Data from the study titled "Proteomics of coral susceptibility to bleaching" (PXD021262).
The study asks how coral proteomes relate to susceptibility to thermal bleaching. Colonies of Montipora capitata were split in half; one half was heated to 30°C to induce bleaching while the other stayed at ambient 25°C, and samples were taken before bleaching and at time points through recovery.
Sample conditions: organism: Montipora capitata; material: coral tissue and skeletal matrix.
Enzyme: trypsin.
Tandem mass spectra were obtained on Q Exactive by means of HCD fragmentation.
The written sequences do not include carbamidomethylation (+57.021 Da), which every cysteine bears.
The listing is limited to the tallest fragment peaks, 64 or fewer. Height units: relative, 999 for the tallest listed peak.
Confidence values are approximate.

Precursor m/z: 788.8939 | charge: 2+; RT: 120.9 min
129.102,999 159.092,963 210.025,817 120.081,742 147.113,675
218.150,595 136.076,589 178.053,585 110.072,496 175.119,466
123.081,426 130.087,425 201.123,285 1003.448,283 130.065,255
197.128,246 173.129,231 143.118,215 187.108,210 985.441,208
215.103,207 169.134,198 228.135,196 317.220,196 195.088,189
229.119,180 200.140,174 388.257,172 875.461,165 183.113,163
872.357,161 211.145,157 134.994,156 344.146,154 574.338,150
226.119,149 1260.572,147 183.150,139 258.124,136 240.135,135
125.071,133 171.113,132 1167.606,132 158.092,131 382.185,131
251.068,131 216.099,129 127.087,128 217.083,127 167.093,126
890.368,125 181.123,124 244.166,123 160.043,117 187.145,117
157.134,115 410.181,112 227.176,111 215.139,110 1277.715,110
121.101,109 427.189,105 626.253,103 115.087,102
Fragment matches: [(110.072, "imm. H"), (129.102, "y1-H2O"), (130.087, "y1-NH3"), (136.076, "imm. Y"), (147.113, "y1"), (159.092, "imm. W"), (200.140, "y2-H2O"), (201.123, "y2-NH3"), (216.099, "b2"), (218.150, "y2"), (317.220, "y3"), (382.185, "a4"), (388.257, "y4"), (410.181, "b4"), (574.338, "y5"), (626.253, "b6"), (872.357, "b8-H2O"), (890.368, "b8"), (985.441, "b9-H2O"), (1003.448, "b9"), (1167.606, "y10"), (1260.572, "b11")]
First choice: TNGHSEYTLWAVAK (firm)
Mods: none; Monoisotopic mass: 1575.7682 Da; Mass error: +3.2 ppm; Bond coverage: 9 of 13; Precursor neutral mass: 1575.773 Da; Order not fixed by the main ion series: T1-N2, G3-H4, S5-E6, Y7-T8